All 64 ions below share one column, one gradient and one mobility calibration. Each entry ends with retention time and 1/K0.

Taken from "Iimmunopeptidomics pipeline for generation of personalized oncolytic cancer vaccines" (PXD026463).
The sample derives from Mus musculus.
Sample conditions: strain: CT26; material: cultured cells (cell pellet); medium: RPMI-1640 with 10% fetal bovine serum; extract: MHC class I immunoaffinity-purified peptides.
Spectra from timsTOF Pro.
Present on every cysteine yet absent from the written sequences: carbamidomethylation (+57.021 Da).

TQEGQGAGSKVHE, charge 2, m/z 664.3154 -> 1/K0 0.981, RT 3.3 min
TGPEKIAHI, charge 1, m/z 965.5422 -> 1/K0 1.088, RT 10.1 min
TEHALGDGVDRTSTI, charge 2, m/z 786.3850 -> 1/K0 1.067, RT 10.4 min
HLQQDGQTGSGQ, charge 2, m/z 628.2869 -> 1/K0 0.915, RT 0.8 min
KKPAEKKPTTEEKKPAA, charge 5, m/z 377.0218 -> 1/K0 0.743, RT 2.9 min
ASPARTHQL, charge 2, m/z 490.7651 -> 1/K0 0.861, RT 3.8 min
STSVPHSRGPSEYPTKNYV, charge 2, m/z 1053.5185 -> 1/K0 1.237, RT 10.0 min
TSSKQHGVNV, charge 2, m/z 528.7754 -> 1/K0 0.873, RT 3.3 min
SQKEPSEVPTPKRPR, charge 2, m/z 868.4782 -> 1/K0 1.121, RT 9.5 min
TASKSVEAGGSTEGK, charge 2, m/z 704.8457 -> 1/K0 0.986, RT 2.4 min
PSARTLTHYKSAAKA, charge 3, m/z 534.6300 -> 1/K0 0.831, RT 9.5 min
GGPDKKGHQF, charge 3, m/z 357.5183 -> 1/K0 0.715, RT 0.2 min
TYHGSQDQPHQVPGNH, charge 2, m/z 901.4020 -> 1/K0 1.098, RT 9.3 min
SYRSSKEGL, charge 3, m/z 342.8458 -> 1/K0 0.693, RT 8.9 min
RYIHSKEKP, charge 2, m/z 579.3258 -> 1/K0 0.894, RT 1.7 min
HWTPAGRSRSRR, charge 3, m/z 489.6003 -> 1/K0 0.798, RT 2.3 min
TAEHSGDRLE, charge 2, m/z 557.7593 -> 1/K0 0.881, RT 3.5 min
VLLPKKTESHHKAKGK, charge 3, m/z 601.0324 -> 1/K0 0.886, RT 2.5 min
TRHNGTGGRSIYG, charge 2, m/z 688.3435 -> 1/K0 0.975, RT 3.7 min
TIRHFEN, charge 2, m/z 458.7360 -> 1/K0 0.823, RT 8.9 min
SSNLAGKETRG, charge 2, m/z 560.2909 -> 1/K0 0.919, RT 2.5 min
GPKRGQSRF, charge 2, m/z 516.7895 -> 1/K0 0.878, RT 3.2 min
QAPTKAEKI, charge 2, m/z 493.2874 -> 1/K0 0.843, RT 8.7 min
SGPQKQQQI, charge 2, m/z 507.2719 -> 1/K0 0.833, RT 6.6 min
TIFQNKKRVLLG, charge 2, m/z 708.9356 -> 1/K0 1.061, RT 10.6 min
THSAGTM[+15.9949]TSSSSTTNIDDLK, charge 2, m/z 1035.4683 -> 1/K0 1.230, RT 10.0 min
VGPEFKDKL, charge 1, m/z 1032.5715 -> 1/K0 1.081, RT 10.6 min
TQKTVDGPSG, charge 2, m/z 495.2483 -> 1/K0 0.835, RT 3.5 min
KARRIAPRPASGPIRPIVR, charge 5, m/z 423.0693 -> 1/K0 0.839, RT 9.8 min
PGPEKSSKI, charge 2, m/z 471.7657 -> 1/K0 0.808, RT 3.4 min
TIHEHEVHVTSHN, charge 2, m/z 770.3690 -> 1/K0 1.080, RT 3.9 min
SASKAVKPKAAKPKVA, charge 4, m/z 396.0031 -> 1/K0 0.778, RT 3.5 min
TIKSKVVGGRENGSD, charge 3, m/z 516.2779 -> 1/K0 0.825, RT 8.7 min
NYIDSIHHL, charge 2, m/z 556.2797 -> 1/K0 0.931, RT 10.8 min
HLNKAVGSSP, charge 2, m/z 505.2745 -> 1/K0 0.894, RT 8.5 min
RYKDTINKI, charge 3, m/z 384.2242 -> 1/K0 0.708, RT 9.7 min
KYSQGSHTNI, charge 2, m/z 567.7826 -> 1/K0 0.888, RT 3.9 min
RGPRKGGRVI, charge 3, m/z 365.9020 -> 1/K0 0.779, RT 2.2 min
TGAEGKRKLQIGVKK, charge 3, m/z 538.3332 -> 1/K0 0.824, RT 9.1 min
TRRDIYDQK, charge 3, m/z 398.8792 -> 1/K0 0.757, RT 3.7 min
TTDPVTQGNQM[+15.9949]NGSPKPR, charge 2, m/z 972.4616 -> 1/K0 1.179, RT 9.6 min
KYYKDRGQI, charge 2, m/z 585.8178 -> 1/K0 0.922, RT 9.0 min
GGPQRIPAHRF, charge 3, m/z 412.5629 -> 1/K0 0.739, RT 9.8 min
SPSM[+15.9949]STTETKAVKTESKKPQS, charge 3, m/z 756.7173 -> 1/K0 1.013, RT 3.8 min
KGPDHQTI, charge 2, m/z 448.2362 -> 1/K0 0.806, RT 3.5 min
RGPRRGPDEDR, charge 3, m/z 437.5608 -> 1/K0 0.762, RT 9.2 min
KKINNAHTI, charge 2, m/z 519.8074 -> 1/K0 0.868, RT 1.9 min
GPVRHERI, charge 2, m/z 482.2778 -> 1/K0 0.826, RT 9.3 min
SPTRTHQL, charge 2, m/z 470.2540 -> 1/K0 0.839, RT 3.3 min
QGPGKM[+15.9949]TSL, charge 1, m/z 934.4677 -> 1/K0 1.129, RT 9.7 min
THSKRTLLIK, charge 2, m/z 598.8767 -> 1/K0 0.929, RT 9.0 min
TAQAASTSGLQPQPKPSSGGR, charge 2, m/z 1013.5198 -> 1/K0 1.265, RT 9.8 min
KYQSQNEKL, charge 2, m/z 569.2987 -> 1/K0 0.891, RT 6.0 min
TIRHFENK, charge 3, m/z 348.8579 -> 1/K0 0.719, RT 3.0 min
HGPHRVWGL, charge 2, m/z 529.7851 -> 1/K0 0.878, RT 10.3 min
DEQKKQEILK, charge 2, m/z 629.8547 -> 1/K0 0.943, RT 9.2 min
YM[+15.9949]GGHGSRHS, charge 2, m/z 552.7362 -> 1/K0 0.904, RT 2.3 min
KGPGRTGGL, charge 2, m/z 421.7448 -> 1/K0 0.783, RT 3.4 min
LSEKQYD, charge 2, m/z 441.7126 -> 1/K0 0.788, RT 7.4 min
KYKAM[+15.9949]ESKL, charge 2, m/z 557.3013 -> 1/K0 0.896, RT 3.6 min
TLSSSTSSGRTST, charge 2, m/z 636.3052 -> 1/K0 0.935, RT 9.0 min
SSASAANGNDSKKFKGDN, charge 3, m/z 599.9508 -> 1/K0 0.887, RT 3.3 min
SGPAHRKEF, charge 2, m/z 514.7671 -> 1/K0 0.861, RT 1.6 min
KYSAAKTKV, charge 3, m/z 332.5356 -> 1/K0 0.735, RT 0.9 min